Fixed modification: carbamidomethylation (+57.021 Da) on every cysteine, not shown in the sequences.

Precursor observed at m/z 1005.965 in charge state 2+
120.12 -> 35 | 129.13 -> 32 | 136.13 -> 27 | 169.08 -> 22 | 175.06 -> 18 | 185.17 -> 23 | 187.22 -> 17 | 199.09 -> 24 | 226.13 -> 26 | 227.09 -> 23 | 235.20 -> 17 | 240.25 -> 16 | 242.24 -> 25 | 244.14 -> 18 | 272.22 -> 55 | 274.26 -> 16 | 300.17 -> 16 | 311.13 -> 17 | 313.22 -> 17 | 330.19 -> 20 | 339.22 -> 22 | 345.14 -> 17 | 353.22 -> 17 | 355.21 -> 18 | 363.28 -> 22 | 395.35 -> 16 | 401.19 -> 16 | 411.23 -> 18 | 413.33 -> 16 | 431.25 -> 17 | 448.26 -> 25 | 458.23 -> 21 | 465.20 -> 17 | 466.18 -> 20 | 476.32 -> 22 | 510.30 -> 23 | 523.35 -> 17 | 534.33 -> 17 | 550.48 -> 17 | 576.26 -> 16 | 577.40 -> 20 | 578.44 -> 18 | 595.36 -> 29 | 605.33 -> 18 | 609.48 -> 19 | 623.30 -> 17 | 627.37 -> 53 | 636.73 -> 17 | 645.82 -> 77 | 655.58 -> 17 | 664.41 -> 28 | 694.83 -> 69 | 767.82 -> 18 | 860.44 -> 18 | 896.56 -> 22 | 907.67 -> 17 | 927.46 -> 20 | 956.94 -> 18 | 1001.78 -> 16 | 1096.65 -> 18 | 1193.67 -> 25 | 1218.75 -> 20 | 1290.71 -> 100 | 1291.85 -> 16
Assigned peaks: y1 +R (175.06), y2 +P (272.22), y3 +E (401.19), y5 +PE (627.37), y12++ (694.83), b2 +GA (129.13), b4 +SF (363.28), b5 +L (476.32), b6 +F (623.30), y8-H3PO4 (896.56), y10-H3PO4 (1096.65), y11-H3PO4 (1193.67), y12-H3PO4 (1290.71), b4-H2O (345.14), b5-H2O (458.23), b6-H2O (605.33), a5 (448.26), a6 (595.36), y12-H3PO4++ or y11++ (645.82), prec-H3PO4++ (956.94), imm(F) (120.12), y12-H3PO4 M+1 (1291.85)
Proposed peptide: GASFLFPPAESLS(+79.97)PEEPR
Chance of being right: 90%
Other candidates: GASFLFPPAES(+79.97)LSPEEPR (prob. 10%)
Same sequence; the site is what is uncertain.
Mods: phosphorylation on S13
Chemical formula: C88H132N21O31P
Calculated mass: 2009.9136 Da
Explained intensity: 47%
From protein: Inositol-trisphosphate 3-kinase B (ITPKB, P27987)
Species: Homo sapiens
Precursor neutral mass: 2009.915 Da
Residues whose order the peaks leave open: G1-A2, S3-F4, P7-S13, P14-E15

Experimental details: The sample was taken from Homo sapiens. Conditions of this sample: material: formalin-fixed paraffin-embedded brain tissue; clinical group: glioblastoma multiforme. The peptides were measured on Orbitrap Fusion Lumos. Fragment masses are of low resolution, good to about 0.5 m/z.